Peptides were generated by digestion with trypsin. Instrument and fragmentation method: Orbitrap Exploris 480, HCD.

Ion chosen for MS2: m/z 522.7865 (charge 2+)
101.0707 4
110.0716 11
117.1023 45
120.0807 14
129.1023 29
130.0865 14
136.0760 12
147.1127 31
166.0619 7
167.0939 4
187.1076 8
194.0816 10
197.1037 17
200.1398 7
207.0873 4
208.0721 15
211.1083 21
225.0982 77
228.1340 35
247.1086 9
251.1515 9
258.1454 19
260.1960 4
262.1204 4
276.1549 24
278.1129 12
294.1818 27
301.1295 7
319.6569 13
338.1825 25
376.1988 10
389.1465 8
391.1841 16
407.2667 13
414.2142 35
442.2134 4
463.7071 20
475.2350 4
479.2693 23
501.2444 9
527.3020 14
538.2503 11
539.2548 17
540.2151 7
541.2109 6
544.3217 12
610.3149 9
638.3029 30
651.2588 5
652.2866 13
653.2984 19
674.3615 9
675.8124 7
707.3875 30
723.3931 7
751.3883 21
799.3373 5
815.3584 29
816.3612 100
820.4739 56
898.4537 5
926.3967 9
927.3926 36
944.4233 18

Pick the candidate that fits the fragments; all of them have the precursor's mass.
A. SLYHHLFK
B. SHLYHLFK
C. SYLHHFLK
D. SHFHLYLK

SHLYHLFK (B). Totals of matched b and y ions: 11 for A, 15 for B, 9 for C and 6 for D.

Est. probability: 99%
Peak labels: 147.1127 is y1+, 294.1818 is y2+, 407.2667 is y3+, 544.3217 is y4+, 707.3875 is y5+, 820.4739 is y6+, 479.2693 is y7++, 225.0982 is b2+, 338.1825 is b3+, 501.2444 is b4+, 638.3029 is b5+, 319.6569 is b5++, 751.3883 is b6+, 376.1988 is b6++, 898.4537 is b7+, 129.1023 is y1-H2O+, 130.0865 is y1-NH3+, 527.3020 is y4-NH3+, 207.0873 is b2-H2O+, 197.1037 is a2+, 723.3931 is a6+, 251.1515 is int. HL, 301.1295 is int. YH, 414.2142 is int. HLY, 110.0716 is imm(H), 120.0807 is imm(F), 136.0760 is imm(Y)